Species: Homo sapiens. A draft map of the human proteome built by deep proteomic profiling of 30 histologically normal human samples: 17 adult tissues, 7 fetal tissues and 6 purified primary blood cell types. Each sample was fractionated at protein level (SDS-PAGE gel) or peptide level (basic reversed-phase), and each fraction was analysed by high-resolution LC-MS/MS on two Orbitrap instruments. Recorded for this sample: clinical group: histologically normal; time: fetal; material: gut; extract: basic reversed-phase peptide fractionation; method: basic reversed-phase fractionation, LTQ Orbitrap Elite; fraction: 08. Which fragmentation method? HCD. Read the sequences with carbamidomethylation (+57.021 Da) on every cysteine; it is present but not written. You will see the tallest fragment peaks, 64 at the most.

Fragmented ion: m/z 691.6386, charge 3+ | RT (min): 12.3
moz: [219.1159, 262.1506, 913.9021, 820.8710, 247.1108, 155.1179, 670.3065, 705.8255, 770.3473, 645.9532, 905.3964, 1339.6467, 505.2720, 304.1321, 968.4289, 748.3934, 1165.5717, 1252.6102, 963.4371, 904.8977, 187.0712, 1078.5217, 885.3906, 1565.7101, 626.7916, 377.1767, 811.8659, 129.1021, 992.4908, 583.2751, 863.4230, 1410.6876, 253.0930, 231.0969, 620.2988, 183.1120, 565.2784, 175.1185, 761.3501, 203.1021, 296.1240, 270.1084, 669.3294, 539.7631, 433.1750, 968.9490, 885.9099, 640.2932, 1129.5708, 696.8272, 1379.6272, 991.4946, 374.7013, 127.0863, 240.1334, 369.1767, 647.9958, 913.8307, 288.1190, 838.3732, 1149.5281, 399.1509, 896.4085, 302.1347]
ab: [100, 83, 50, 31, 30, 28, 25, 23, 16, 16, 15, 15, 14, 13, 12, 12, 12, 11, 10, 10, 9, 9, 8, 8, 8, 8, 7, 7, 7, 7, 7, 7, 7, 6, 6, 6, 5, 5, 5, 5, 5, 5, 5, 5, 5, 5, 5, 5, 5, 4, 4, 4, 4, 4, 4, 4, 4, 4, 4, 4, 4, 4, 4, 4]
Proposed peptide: M[Oxidation]VGETEASSSSQDKDKDSR (0.99)
PTMs: oxidation on M1; Chemical formula: C79H133N25O38S; Mass error: -1.2 ppm; Matched intensity: 72%; Protein match: Serine/threonine-protein phosphatase 4 regulatory subunit 2 (PPP4R2, Q9NY27); Protein positions: 272-290; Taxon: Homo sapiens; Neutral mass: 2071.894 Da; Residues whose order the peaks leave open: S11-Q12
Matched peaks: y1 = 175.1185; b2-64 = 183.1120; internal GE = 187.0712; internal ET-28 = 203.1021; a2 = 219.1159; internal ET = 231.0969; b3-64 = 240.1334; b2 = 247.1108; y2 = 262.1506; internal GET-18 = 270.1084; internal GET = 288.1190; internal TEA = 302.1347; b3 = 304.1321; b4-64 = 369.1767; y6(2+) = 374.7013; y3 = 377.1767; b4 = 433.1750; y4 = 505.2720; y9(2+) = 539.7631; y10(2+) = 583.2751; y5 = 620.2988; y11(2+) = 626.7916; y12(2+) = 670.3065; y13-18(2+) = 696.8272; y13(2+) = 705.8255; y6 = 748.3934; y14(2+) = 770.3473; y15-18(2+) = 811.8659; y15(2+) = 820.8710; y7 = 863.4230; y16(2+) = 885.3906; y17-18(2+) = 904.8977; y17-17(2+) = 905.3964; y17(2+) = 913.9021; y18(2+) = 963.4371